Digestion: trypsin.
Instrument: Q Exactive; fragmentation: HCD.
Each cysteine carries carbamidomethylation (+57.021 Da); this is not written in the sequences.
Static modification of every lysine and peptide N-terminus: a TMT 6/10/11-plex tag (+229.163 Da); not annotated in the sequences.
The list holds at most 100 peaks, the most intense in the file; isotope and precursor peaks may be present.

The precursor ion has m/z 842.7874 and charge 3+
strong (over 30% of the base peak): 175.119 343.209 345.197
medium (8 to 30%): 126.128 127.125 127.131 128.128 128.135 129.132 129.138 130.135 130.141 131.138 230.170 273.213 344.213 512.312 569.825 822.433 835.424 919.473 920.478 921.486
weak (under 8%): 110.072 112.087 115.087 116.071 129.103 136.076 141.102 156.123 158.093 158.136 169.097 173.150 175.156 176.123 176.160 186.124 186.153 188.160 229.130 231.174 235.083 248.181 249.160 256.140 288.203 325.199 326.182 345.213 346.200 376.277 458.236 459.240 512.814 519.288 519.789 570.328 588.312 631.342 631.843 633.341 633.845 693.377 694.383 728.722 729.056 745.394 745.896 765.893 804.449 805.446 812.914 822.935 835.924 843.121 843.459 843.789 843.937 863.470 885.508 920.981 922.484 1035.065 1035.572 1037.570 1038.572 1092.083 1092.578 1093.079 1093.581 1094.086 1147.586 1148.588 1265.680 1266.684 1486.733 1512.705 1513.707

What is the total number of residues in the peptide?
Residues: 16.

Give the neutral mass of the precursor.
The expression (m/z − 1.00728) × 3 evaluates to 2525.340 Da.

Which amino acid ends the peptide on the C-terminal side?
R = arginine.

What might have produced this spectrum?
N(deam)GKYDLDFKSPDDPAR
Conf.: 0.99

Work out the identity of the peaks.
343.209 -> y3, 175.119 -> y1, 345.197 -> b1, 230.170 -> intact tag, 127.125 -> tag reporter, 126.128 -> tag reporter, 127.131 -> tag reporter, 344.213 -> y3 13C, 129.132 -> tag reporter, 129.138 -> tag reporter, 128.135 -> tag reporter, 130.141 -> tag reporter, 130.135 -> tag reporter, 128.128 -> tag reporter, 131.138 -> tag reporter, 458.236 -> y4, 1093.079 -> b13^2 13C, 693.377 -> int(GKYD), 136.076 -> imm Y, 519.288 -> b5^2, 158.093 -> y1-NH3, 326.182 -> y3-NH3, 325.199 -> y3-H2O, 346.200 -> b1 13C, 1037.570 -> b5, 631.342 -> y9^2, 1092.578 -> b13^2, 1265.680 -> b7, 1093.581 -> b13^2 13C2, 631.843 -> y9^2 13C, 169.097 -> int(PA), 519.789 -> b5^2 13C, 141.102 -> int(PA-CO), 231.174 -> intact tag 13C, 176.123 -> y1 13C, 1266.684 -> b7 13C, 633.341 -> b7^2, 229.130 -> y2-NH3, 1038.572 -> b5 13C, 633.845 -> b7^2 13C, 112.087 -> imm R-NH3, 694.383 -> int(GKYD) 13C, 1035.572 -> b12^2 13C, 459.240 -> y4 13C, 345.213 -> y3 13C2, 745.896 -> y11^2 13C, 1094.086 -> b13^2 13C3, 1035.065 -> b12^2, 885.508 -> b9^2, 745.394 -> y11^2

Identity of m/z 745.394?
m/z: 745.394 | Ion: y11^2 | Description: the last 11 residues (LDFKSPDDPAR), charge 2+